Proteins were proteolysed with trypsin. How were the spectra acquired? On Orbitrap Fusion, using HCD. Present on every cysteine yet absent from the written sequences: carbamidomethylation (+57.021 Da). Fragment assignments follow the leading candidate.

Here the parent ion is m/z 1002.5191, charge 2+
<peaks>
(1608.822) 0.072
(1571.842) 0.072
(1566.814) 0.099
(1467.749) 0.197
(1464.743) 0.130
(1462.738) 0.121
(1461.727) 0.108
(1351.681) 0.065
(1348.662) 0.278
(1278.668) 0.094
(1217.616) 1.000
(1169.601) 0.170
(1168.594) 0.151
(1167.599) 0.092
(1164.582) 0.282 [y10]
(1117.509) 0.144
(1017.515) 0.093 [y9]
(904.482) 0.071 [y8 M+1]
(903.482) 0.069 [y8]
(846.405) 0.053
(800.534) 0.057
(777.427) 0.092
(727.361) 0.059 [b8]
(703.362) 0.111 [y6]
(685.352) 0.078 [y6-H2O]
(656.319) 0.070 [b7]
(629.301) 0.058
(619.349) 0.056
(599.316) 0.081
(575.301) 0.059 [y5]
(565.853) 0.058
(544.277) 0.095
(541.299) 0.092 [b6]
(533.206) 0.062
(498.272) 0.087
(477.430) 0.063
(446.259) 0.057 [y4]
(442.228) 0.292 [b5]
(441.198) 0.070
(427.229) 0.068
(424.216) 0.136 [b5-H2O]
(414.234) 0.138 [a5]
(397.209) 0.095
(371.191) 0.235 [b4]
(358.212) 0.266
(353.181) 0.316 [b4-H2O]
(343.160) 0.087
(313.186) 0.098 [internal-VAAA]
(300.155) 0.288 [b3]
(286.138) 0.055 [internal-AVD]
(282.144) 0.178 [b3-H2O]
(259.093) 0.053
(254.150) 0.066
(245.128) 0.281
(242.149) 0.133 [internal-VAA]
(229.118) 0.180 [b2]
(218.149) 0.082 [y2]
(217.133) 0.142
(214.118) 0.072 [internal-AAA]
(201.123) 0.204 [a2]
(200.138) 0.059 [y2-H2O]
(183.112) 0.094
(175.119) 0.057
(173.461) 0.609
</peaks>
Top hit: EVAAAVDAIFNSIQEDLAK
Estimated confidence: near certain
Lower-ranked matches: none found
Modifications: none; Precursor mass error: +1.3 ppm; Share of listed intensity explained: 39%; Backbone bonds with an ion: 14 of 18; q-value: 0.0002; Measured neutral mass: 2003.024 Da; Order taken from the database: E1-V2, S12-I13, D16-L17, A18-K19